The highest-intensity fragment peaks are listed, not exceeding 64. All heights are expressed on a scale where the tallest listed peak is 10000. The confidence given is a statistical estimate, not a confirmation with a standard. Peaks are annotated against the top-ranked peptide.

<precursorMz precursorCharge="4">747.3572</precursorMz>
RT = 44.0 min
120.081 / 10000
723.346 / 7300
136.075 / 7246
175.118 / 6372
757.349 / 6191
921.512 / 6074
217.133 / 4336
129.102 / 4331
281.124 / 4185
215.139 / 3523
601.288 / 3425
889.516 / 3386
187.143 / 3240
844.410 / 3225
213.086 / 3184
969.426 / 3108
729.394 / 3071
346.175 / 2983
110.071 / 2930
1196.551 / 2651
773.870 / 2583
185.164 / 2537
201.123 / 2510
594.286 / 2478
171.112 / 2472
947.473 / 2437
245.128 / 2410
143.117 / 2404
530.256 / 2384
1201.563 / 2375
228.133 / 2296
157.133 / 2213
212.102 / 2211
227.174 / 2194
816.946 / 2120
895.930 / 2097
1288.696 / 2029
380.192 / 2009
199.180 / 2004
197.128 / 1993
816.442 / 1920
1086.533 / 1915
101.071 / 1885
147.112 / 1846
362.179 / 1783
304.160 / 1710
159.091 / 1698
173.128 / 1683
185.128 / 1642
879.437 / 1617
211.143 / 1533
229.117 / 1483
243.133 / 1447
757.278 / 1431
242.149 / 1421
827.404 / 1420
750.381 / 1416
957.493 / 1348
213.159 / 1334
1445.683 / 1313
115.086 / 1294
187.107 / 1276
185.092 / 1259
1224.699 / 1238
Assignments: y1 +R at 175.118, y2 +E at 304.160, y4 +PE at 530.256, y5 +A at 601.288, y7 +DK at 844.410, y8 +I at 957.493, y9 +E at 1086.533, y10 +D at 1201.563, y12 +PF at 1445.683, y12^2+ at 723.346, y13^2+ +T at 773.870, y15^2+ +PF at 895.930, b2 +VL at 213.159, b5 +HDE at 594.286, b6 +Y at 757.349, b8 +PD at 969.426, b10 +LN at 1196.551, a2 at 185.164, int. PD-CO at 185.092, int. DL-CO at 201.123, int. NP at 212.102, int. PD at 213.086, int. EI-CO at 215.139, int. PF-CO at 217.133, int. LN at 228.133, int. DL at 229.117, int. EI at 243.133, int. PF at 245.128, int. PFT at 346.175, immonium H at 110.071, immonium F at 120.081, immonium Y at 136.075
Match: VLHDEYPDLNPFTPFDEIDKAPEER, 99%
Precursor neutral mass: 2985.400 Da; Order not fixed by the main ion series: V1-L2, H3-E5, P7-D8, L9-N10, P11-F12, P14-F15, D19-K20, P22-E23

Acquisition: Conditions of this sample: organism: Homo sapiens; material: ancient dental calculus; protein fraction: insoluble (GuHCl). Enzymatic digestion was performed using trypsin.